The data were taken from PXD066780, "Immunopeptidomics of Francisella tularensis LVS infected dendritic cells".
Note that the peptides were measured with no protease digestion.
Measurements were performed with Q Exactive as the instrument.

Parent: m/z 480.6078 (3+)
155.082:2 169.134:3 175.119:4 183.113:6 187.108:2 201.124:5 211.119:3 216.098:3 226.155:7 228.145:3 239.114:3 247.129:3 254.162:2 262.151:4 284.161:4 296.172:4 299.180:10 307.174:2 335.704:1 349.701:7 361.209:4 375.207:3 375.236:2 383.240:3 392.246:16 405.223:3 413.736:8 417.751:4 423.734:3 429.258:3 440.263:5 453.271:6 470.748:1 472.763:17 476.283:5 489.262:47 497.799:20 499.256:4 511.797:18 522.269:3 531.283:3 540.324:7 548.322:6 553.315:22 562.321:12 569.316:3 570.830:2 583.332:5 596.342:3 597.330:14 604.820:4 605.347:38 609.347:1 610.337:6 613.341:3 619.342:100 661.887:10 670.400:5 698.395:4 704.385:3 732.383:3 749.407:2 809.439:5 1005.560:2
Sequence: ARQQVRSPVTNIA
Assignment confidence: 99%
Alternative assignments: none found
Elemental formula: C60H106N22O19; Calculated monoisotopic mass: 1438.8005 Da; Mass error: +0.8 ppm; Intensity explained: 44%; Bond coverage: 6 of 12; Protein: AP-2 complex subunit mu (Ap2m1, P84091); Organism: Mus musculus
Identified fragments: b2 228.15, b5 583.33, b7²⁺ 413.74, b9²⁺ 511.80, b10²⁺ 562.32, b11²⁺ 619.34, y6-H2O 596.34, y6-NH3 597.33, b2-NH3 211.12, b7-NH3 809.44, b7-NH3²⁺ 405.22, b9-NH3 1005.56, b10-H2O²⁺ 553.32, b11-H2O²⁺ 610.34, internal VT-H2O 183.11, internal VT 201.12, internal TN 216.10, internal SPV 284.16, internal VRSP 440.26